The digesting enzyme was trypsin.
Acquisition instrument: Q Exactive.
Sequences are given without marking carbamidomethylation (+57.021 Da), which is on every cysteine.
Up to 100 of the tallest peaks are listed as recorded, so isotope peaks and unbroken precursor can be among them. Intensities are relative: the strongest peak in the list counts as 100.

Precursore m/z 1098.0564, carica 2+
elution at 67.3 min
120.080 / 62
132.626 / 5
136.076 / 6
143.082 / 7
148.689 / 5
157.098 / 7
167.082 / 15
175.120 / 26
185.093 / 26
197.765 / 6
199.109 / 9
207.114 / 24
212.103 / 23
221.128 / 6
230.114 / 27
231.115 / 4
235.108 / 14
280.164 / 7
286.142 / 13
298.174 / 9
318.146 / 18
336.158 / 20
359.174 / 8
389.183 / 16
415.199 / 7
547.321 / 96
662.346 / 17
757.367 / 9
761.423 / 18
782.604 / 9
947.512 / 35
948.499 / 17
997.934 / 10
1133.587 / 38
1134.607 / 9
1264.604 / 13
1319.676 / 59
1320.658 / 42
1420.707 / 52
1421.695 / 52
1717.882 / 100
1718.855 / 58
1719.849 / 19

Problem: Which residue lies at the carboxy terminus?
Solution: R = arginine.

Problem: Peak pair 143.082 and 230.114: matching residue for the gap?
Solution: The gap amounts to 87.032; the matching residue is serine (S) at residue mass 87.032.

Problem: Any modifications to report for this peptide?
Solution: Nope.

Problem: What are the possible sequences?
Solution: AASFTPSLTGEWSVVDATTVR
Confidence in the match: firm

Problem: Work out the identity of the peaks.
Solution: 175.120 = y1 +R, 547.321 = y5, 662.346 = y6 +D, 761.423 = y7 +V, 947.512 = y9 +SV, 1133.587 = y10 +W, 1319.676 = y12 +GE, 1420.707 = y13 +T, 1717.882 = y16 +PSL, 143.082 = b2 +AA, 230.114 = b3 +S, 212.103 = b3-H2O, 359.174 = b4-H2O, 157.098 = int(PS-CO), 167.082 = int(PS-H2O), 185.093 = int(PS), 199.109 = int(TP), 207.114 = int(SF-CO), 235.108 = int(SF), 280.164 = int(PSL-H2O), 286.142 = int(TPS), 298.174 = int(PSL), 318.146 = int(SFT-H2O), 336.158 = int(SFT), 120.080 = immonium F, 231.115 = b3 isotope

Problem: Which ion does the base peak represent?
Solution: The ion y16 gives the peak at m/z 1717.882; it corresponds to the last 16 residues (PSLTGEWSVVDATTVR), charge 1+.